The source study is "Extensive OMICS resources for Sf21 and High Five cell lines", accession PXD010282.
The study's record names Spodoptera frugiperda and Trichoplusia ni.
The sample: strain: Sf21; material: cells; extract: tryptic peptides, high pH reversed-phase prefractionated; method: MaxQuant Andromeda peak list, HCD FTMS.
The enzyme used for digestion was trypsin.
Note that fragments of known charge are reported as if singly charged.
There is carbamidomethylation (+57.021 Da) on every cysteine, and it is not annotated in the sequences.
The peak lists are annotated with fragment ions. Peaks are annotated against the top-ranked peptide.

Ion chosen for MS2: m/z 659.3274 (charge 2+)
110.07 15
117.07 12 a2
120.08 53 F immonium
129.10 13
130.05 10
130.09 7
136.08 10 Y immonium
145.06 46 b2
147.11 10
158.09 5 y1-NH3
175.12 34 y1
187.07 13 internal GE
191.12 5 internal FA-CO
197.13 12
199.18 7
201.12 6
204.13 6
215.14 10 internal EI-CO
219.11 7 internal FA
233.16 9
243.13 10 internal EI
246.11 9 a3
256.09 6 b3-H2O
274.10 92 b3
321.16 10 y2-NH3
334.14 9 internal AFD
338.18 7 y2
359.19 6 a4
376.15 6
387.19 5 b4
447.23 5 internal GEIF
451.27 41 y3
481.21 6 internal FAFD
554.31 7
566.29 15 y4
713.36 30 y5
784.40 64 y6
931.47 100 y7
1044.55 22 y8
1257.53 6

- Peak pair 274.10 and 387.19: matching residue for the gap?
  Between the peaks lies a gap of 113.09, matching leucine or isoleucine (L/I), for which the residue mass is 113.08.

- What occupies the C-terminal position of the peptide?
  Arginine (R).

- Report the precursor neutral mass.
  The expression (m/z − 1.00728) × 2 evaluates to 1316.640 Da.

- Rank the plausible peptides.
  SGEIFAFDLYR, probability 0.99